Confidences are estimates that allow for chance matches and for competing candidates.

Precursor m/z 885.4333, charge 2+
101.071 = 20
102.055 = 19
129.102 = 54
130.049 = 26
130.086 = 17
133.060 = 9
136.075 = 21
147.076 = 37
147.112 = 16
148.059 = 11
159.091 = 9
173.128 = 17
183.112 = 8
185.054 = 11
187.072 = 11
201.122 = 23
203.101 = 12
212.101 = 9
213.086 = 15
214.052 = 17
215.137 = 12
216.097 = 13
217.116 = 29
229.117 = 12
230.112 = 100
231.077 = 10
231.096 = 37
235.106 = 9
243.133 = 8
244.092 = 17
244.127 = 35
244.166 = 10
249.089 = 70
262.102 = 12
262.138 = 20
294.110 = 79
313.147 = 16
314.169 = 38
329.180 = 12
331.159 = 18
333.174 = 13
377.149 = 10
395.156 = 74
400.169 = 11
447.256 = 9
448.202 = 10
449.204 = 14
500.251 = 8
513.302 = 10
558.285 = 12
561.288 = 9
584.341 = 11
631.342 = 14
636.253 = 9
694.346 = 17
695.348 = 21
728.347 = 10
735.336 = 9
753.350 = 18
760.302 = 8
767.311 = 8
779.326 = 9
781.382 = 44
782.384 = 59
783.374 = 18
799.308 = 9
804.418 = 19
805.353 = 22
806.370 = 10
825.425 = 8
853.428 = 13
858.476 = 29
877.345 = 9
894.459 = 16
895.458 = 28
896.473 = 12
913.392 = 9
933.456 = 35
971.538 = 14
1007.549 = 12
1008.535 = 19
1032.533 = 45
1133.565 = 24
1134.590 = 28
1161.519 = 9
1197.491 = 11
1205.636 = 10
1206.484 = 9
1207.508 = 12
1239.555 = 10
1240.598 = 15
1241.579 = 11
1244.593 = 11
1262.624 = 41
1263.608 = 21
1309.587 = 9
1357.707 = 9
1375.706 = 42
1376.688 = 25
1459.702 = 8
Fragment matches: 147.08: y1; 294.11: y2; 395.16: y3; 513.30: b5; 584.34: b6; 804.42: b8; 933.46: b9; 1032.53: b10; 1133.57: b11; 1262.62: b12; 1375.71: b13; 130.05: y1-NH3; 230.11: y2-CH4SO; 331.16: y3-CH4SO; 377.15: y3-H2O; 1239.56: y11-H2O; 183.11: b2-NH3; 558.29: b11-H2O^2+; 1244.59: b12-H2O; 1357.71: b13-H2O; 853.43: prec-CH4SO^2+; 244.09: internal DAG; 314.17: internal VVD; 449.20: internal GYEV; 101.07: imm(Q); 102.06: imm(E); 136.08: imm(Y)
Peptide call: KAVVDAGYEVTEITM(ox)Q
Certainty: 99%
Alternative assignments: none found
Monoisotopic mass: 1768.8553 Da
Mass error: -1.8 ppm
Matched intensity: 39%
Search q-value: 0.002
From protein: Copper-exporting P-type ATPase (GXM18_23625, A0ABX6JHA8)
Measured neutral mass: 1768.852 Da
Order taken from the database: K1-D5, G7-Y8

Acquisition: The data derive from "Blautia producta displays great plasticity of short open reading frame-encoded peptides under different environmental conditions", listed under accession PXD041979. Derived from Blautia producta ATCC 27340 = DSM 2950. The protease here was trypsin. Peptide fragmentation: HCD.